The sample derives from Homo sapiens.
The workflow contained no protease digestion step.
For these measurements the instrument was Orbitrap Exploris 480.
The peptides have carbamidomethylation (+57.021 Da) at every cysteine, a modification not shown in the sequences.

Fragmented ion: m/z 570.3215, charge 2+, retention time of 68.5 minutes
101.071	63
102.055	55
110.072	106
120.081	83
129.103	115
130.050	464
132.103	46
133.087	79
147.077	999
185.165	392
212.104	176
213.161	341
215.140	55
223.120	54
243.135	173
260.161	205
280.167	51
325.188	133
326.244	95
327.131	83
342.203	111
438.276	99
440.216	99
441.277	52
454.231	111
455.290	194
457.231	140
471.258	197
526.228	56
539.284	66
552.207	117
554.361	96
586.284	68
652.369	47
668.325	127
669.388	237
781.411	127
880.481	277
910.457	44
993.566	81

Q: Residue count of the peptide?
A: The peptide has 10 residues.

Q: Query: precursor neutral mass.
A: The m/z less the proton mass (1.00728), all multiplied by 2, is 1138.628 Da.

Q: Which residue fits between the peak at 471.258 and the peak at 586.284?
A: Gap: 115.026 | Match: aspartate (D) | Residue mass: 115.027

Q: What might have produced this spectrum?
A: LVLEVDPNIQ
Probability correct: 99%

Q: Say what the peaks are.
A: 147.077 y1+, 260.161 y2+, 471.258 y4+, 586.284 y5+, 213.161 b2+, 326.244 b3+, 455.290 b4+, 554.361 b5+, 669.388 b6+, 880.481 b8+, 993.566 b9+, 130.050 y1-NH3+, 243.135 y2-NH3+, 454.231 y4-NH3+, 668.325 y6-NH3+, 910.457 y8-NH3+, 185.165 a2+, 212.104 int. PN, 325.188 int. PNI, 327.131 int. DPN, 342.203 int. VLE, 440.216 int. DPNI, 457.231 int. LEVD, 101.071 imm Q, 102.055 imm E